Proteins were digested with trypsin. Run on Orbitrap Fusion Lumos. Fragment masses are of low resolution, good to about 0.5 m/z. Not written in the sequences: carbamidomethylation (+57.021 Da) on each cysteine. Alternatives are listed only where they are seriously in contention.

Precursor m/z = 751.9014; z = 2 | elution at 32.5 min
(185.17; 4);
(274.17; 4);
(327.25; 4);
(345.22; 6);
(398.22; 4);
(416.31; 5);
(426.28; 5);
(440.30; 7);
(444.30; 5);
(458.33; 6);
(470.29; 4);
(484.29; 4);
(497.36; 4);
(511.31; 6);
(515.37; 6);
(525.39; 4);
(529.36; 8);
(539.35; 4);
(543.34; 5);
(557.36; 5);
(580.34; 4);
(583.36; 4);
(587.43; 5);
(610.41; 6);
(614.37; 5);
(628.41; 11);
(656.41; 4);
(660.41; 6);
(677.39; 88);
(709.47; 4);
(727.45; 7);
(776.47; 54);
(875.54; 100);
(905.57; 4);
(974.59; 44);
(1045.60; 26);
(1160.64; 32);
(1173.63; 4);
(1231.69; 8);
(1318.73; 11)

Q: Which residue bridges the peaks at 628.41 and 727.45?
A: The spacing of 99.04 matches valine (V), whose residue mass is 99.07.

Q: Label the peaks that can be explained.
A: 185.17 = b2, 440.30 = b5-18, 458.33 = b5, 511.31 = b6-18, 529.36 = b6, 580.34 = y6, 610.41 = b7-18, 628.41 = b7, 660.41 = y7-17, 677.39 = y7, 709.47 = b8-18, 727.45 = b8, 776.47 = y8, 875.54 = y9, 905.57 = b10-18, 974.59 = y10, 1045.60 = y11, 1160.64 = y12, 1231.69 = y13, 1318.73 = y14

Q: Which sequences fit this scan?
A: LASADAVVVPGGFGSR
Assignment confidence: 0.99

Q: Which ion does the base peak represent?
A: The ion at m/z 875.54 is y9, corresponding to the last 9 residues (VVPGGFGSR), charge 1+.

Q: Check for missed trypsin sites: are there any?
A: The peptide contains none.

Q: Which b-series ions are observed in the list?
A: b2, b5, b6, b7 and b8.